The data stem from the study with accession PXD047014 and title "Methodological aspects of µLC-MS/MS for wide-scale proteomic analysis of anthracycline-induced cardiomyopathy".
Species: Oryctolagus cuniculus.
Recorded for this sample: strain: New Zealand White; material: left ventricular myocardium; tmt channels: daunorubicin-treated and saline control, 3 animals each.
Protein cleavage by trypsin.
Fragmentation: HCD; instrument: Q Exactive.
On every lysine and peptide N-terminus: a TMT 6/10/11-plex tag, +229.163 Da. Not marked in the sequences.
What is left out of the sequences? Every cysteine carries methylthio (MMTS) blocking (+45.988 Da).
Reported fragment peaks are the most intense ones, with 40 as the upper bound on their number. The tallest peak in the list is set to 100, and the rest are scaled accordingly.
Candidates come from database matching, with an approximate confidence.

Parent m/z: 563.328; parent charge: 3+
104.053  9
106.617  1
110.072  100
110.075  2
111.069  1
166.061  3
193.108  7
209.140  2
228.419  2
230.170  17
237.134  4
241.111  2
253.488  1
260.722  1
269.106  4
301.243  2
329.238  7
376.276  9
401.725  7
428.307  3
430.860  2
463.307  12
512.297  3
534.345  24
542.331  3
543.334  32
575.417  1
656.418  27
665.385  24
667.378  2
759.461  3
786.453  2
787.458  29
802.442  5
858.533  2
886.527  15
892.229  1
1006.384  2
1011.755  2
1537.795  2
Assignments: immonium M (104.05); immonium H (110.07); VH-CO internal (209.14); cleaved tag (230.17); VH internal (237.13); HM-CO internal (241.11); HM internal (269.11); a1 (301.24); b1 (329.24); y1 (376.28); y5²⁺ (401.73); b2 (428.31); y2 (463.31); b7²⁺ (512.30); y3 (534.35); b3 (543.33); b4 (656.42); y4 (665.39); a5 (759.46); b5 (787.46); y5 (802.44); a6 (858.53); b6 (886.53)
Assignment: VVDLMVHMASK
Posterior probability: 0.99
Mods: only the fixed ones | Formula: C69[13C]8H132N16[15N]2O19S2 | Calculated monoisotopic mass: 1686.9567 Da | Backbone bonds with an ion: 10 of 10 | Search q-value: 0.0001 | Precursor neutral mass: 1686.962 Da | Residues whose order the peaks leave open: none